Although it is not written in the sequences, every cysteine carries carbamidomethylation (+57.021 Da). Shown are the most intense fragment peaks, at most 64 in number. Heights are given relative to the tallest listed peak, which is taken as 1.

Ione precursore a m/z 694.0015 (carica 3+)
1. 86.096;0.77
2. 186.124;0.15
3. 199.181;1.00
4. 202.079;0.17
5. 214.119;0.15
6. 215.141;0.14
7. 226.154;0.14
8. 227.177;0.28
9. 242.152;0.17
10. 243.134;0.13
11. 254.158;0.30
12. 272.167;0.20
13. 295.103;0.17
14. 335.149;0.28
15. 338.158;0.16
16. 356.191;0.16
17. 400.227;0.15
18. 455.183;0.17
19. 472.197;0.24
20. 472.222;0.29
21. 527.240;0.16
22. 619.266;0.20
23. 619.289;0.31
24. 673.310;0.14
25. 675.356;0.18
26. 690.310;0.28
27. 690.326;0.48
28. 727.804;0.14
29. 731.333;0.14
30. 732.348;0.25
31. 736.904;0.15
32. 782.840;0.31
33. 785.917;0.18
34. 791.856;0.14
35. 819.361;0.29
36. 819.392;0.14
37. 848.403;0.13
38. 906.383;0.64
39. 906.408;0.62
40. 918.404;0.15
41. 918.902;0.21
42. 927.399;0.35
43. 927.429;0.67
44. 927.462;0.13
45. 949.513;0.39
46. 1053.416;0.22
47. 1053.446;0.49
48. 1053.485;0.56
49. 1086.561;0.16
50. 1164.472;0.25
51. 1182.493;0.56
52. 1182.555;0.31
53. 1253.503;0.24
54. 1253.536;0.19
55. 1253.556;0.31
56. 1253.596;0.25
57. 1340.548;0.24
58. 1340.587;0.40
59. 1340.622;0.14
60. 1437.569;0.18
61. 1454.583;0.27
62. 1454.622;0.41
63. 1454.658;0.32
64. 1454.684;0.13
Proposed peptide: IIGTLQNSAEFSEAFHCR
Probability: 0.99
Also possible: none
Mods: only the fixed ones
Formula: C90H138N26O29S
Calculated mass: 2078.9844 Da
Intensity explained: 48%
Bond coverage: 11 of 17
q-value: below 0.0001
Taxon: Homo sapiens
Measured neutral mass: 2078.983 Da
Residues the ladder does not order: G3-Q6, F15-H16, C17-R18
Fragment annotation:
199.181 → a2
86.096 → L/I immonium
927.429 → y16^2+
906.383 → y7
1182.493 → y9
1053.446 → y8
1454.622 → y12
1340.587 → y11
782.840 → y13-H2O^2+
819.361 → y6
227.177 → b2
690.310 → y5
335.149 → y2
1164.472 → y9-H2O
918.902 → y16-NH3^2+
619.266 → y4
1253.536 → y10
1437.569 → y12-NH3
455.183 → y3-NH3
242.152 → int. LQ
356.191 → int. LQN
527.240 → y8^2+
918.404 → y16-H2O^2+
727.804 → y12^2+
215.141 → int. TL

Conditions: This sample is of Homo sapiens origin. Protease used: trypsin. The spectra were recorded on TripleTOF 5600.